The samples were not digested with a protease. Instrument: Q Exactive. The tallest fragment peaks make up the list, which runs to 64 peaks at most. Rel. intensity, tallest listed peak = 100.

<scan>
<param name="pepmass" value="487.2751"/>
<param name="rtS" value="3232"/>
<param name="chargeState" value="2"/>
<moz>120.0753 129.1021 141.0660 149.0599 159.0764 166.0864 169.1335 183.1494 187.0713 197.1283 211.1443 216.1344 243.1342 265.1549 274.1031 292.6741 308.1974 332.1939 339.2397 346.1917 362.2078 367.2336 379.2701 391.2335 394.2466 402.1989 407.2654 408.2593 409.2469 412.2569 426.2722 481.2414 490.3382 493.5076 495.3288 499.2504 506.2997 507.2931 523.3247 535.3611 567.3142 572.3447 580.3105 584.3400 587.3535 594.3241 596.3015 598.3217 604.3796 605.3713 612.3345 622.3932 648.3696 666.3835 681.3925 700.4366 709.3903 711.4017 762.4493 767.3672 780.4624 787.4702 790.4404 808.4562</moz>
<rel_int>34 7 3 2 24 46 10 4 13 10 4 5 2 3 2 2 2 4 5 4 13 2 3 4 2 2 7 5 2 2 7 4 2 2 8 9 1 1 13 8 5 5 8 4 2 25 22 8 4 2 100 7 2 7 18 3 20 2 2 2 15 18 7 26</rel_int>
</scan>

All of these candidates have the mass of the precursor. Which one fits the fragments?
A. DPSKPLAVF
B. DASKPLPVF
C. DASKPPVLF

The peptide is DASKPLPVF (B).

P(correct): 98%
Explained peaks: a2 = 159.0764 | y1 = 166.0864 | int PV-CO = 169.1335 | int PL-CO = 183.1494 | b2 = 187.0713 | int PV = 197.1283 | int PL = 211.1443 | int SK = 216.1344 | y2 = 265.1549 | b3 = 274.1031 | int PLP = 308.1974 | int KPL = 339.2397 | b7-H2O^2+ = 346.1917 | y3 = 362.2078 | b4 = 402.1989 | int PLPV = 407.2654 | int SKPL = 426.2722 | b5-H2O = 481.2414 | b5 = 499.2504 | y5 = 572.3447 | a6 = 584.3400 | b6-H2O = 594.3241 | b6 = 612.3345 | a7 = 681.3925 | y6 = 700.4366 | b7 = 709.3903 | a8 = 780.4624 | y7 = 787.4702 | b8-H2O = 790.4404 | b8 = 808.4562